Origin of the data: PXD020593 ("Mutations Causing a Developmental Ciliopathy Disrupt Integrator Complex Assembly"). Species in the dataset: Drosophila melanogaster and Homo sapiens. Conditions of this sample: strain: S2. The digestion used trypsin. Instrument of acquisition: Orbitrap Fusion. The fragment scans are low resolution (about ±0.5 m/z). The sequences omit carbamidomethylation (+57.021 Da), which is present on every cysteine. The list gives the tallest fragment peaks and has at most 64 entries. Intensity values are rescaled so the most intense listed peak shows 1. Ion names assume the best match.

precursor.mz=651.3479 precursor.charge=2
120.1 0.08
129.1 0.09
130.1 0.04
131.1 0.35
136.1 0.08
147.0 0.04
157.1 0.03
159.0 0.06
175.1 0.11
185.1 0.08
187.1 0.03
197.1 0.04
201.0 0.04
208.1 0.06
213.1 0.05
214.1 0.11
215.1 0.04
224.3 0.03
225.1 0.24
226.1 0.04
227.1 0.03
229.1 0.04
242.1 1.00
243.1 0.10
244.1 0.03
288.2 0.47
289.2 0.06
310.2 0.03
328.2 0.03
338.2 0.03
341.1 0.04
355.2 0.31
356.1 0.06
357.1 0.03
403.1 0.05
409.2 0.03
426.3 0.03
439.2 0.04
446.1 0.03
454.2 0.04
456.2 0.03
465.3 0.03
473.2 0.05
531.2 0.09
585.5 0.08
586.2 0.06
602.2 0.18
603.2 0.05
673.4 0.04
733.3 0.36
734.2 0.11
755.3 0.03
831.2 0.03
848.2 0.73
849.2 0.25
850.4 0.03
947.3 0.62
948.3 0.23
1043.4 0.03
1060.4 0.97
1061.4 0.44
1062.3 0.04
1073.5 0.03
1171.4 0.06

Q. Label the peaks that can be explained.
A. y1-H2O = 157.1; y1 = 175.1; a2 = 214.1; b2-NH3 = 225.1; b2 = 242.1; y2 = 288.2; b3-NH3 = 338.2; b3 = 355.2; b3 isotope = 356.1; y3 = 403.1; a4 = 426.3; b4 = 454.2; y4 = 531.2; y5 = 602.2; y5 isotope = 603.2; y6 = 733.3; y6 isotope = 734.2; y7-NH3 = 831.2; y7 = 848.2; y7 isotope = 849.2; y8 = 947.3; y8 isotope = 948.3; y9-NH3 = 1043.4; y9 = 1060.4; y9 isotope = 1061.4; y10-NH3 = 1171.4

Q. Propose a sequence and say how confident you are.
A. LQLVDMAQDLR - high, 99%

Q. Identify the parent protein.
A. RE18252p (Dmel\CG5953, Q9VJK4, Drosophila melanogaster), residues 543 to 553; it is shared, with other genes numbering 1.

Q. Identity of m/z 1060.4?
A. That's y9 at m/z 1060.4, in other words the last 9 residues (LVDMAQDLR), charge 1+.

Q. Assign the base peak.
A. The ion observed at m/z 242.1 is b2. It represents the first 2 residues (LQ), charge 1+.

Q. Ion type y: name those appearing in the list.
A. y1, y2, y3, y4, y5, y6, y7, y8 and y9.